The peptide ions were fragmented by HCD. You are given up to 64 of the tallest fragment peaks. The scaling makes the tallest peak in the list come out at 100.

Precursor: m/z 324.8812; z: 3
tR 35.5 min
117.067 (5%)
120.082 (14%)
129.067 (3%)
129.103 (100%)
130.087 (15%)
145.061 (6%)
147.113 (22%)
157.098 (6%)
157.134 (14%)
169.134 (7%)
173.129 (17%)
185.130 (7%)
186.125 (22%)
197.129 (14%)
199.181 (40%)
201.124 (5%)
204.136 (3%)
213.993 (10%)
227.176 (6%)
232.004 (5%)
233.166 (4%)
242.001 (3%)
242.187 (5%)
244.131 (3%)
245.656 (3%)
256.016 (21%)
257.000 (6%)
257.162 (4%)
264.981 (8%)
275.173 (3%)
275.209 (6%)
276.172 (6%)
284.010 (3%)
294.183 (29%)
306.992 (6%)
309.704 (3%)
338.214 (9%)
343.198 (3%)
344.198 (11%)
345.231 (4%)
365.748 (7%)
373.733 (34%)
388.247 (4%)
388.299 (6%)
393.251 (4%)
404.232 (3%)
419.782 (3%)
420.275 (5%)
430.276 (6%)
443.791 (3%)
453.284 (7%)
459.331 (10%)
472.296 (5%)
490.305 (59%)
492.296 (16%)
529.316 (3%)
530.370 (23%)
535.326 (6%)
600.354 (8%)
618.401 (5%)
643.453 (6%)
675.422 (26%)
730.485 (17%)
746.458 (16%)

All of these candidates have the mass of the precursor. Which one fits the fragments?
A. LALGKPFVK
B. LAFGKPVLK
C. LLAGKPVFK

Answer: C
b and y ions that find a matching peak: 11 for A, 3 for B and 14 for C.

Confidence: 99%
Assigned peaks: 120.08 = Imm-F, 129.07 = internal-AG, 129.10 = y1-H2O, 130.09 = y1-NH3, 147.11 = y1, 157.13 = internal-LA-CO, 185.13 = internal-LA, 186.13 = internal-GK, 197.13 = y3^2+, 199.18 = a2, 227.18 = b2, 233.17 = b5-H2O^2+, 245.66 = y4^2+, 257.16 = internal-AGK, 276.17 = y2-H2O, 294.18 = y2, 309.70 = y5^2+, 338.21 = y6^2+, 344.20 = internal-PVF, 373.73 = y7^2+, 393.25 = y3, 430.28 = y8^2+, 472.30 = y4-H2O, 490.31 = y4, 618.40 = y5, 675.42 = y6, 746.46 = y7